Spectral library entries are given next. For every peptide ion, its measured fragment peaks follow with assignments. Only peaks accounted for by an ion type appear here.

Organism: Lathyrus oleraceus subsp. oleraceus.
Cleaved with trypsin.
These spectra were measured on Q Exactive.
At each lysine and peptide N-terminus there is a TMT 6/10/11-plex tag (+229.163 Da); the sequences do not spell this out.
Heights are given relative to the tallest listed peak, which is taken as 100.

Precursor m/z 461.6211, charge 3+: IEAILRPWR
1. 112.087	15 immonium R-NH3
2. 175.119	53 y1
3. 230.170	79 tag ion
4. 256.145	13 PW-CO internal
5. 284.139	21 PW internal
6. 315.259	32 a1
7. 343.254	70 b1
8. 344.172	12 y2-NH3
9. 441.224	37 y3-NH3
10. 458.251	68 y3
11. 472.297	100 b2
12. 515.337	14 a3
13. 543.334	95 b3
14. 597.325	25 y4-NH3
15. 656.418	34 b4
16. 710.409	46 y5-NH3
17. 823.491	11 y6-NH3
18. 894.530	16 y7-NH3
19. 911.559	22 y7
20. 1023.571	20 y8-NH3
21. 1040.598	25 y8
22. 1382.848	67 p
Certainty: 0.99

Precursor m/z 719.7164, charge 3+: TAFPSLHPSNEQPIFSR
1. 110.072	100 immonium H
2. 120.081	9 immonium F
3. 175.119	11 y1
4. 183.149	10 PI-CO internal
5. 185.092	8 PS internal
6. 211.144	6 PI internal
7. 230.170	18 tag ion
8. 235.118	10 HP internal
9. 299.135	7 PSN internal
10. 331.218	16 b1
11. 374.261	7 a2
12. 392.193	8 y3-NH3
13. 402.255	50 b2
14. 428.177	11 PSNE internal
15. 521.329	23 a3
16. 549.323	97 b3
17. 556.236	7 PSNEQ internal
18. 602.329	9 y5-NH3
19. 619.356	33 y5
20. 646.375	7 b4
21. 705.413	20 a5
22. 715.397	29 b5-H2O
23. 733.408	76 b5
24. 747.413	15 y6
25. 818.496	36 a6
26. 828.481	10 b6-H2O
27. 846.491	29 b6
28. 876.454	5 y7
29. 983.553	5 b7
30. 990.499	12 y8
31. 1077.534	25 y9
32. 1156.568	11 y10-H2O
33. 1174.585	76 y10
Certainty: 0.99

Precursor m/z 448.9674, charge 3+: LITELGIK
1. 143.118	13 LG-CO internal
2. 171.113	2 LG internal
3. 230.170	45 tag ion
4. 315.259	20 a1
5. 343.254	56 b1
6. 359.249	3 y1-NH3
7. 376.276	100 y1
8. 428.344	7 a2
9. 456.339	43 b2
10. 489.360	19 y2
11. 529.391	4 a3
12. 539.376	37 b3-H2O
13. 546.382	55 y3
14. 557.386	37 b3
15. 658.434	20 a4
16. 659.469	3 y4
17. 668.418	10 b4-H2O
18. 686.429	61 b4
19. 771.518	2 a5
20. 799.515	5 b5
21. 856.535	8 b6
Certainty: 0.98

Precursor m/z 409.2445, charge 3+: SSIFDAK
1. 120.081	100 immonium F
2. 230.170	26 tag ion
3. 235.107	3 FD-CO internal
4. 263.102	5 FD internal
5. 289.207	5 a1
6. 317.202	21 b1
7. 376.239	25 a2
8. 376.275	40 y1
9. 386.223	15 b2-H2O
10. 404.234	80 b2
11. 447.313	39 y2
12. 489.323	33 a3
13. 499.307	6 b3-H2O
14. 517.318	35 b3
15. 544.329	5 y3-H2O
16. 562.339	25 y3
17. 636.394	2 a4
18. 664.385	2 b4
19. 709.407	1 y4
20. 779.414	5 b5
Certainty: 0.99